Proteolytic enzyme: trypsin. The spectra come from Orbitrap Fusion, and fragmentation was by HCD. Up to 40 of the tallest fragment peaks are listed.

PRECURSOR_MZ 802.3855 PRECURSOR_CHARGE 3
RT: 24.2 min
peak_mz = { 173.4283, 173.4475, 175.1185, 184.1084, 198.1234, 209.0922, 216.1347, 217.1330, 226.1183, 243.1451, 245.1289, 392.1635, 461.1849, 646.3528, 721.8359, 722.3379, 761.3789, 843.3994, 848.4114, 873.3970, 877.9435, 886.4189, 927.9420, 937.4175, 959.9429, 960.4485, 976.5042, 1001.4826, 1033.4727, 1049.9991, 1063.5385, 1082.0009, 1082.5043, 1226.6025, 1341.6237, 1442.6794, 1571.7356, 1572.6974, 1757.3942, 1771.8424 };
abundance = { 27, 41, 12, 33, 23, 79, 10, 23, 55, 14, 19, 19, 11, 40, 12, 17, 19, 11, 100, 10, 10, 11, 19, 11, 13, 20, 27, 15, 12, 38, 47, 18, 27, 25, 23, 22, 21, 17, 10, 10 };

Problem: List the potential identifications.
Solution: NKPFM(ox)SLETDYSKSDTEQLR
Probability correct: 99%
Also possible: none in contention

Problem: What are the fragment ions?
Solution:
y1 175.1185
y5 646.3528
y6 761.3789
y7 848.4114
y8 976.5042
y9 1063.5385
y10 1226.6025
y11 1341.6237
y12 1442.6794
y12^2+ 721.8359
y13 1571.7356
y15 1771.8424
y15^2+ 886.4189
y16^2+ 959.9429
y17^2+ 1033.4727
y18^2+ 1082.0009
b2 243.1451
y16-CH4SO^2+ 927.9420
y18-CH4SO^2+ 1049.9991
b2-NH3 226.1183
internal SK-H2O 198.1234
internal SK 216.1347
internal PF-CO 217.1330
internal PF 245.1289
internal PFM(ox) 392.1635
y12^2+ isotope 722.3379
y16^2+ isotope 960.4485
y18^2+ isotope 1082.5043

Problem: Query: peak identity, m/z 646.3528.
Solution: m/z 646.3528 is due to y5, that is, the last 5 residues (TEQLR), charge 1+.

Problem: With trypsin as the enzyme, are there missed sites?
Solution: Yes, 1; the enzyme did not cut after K13.

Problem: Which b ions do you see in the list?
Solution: b2.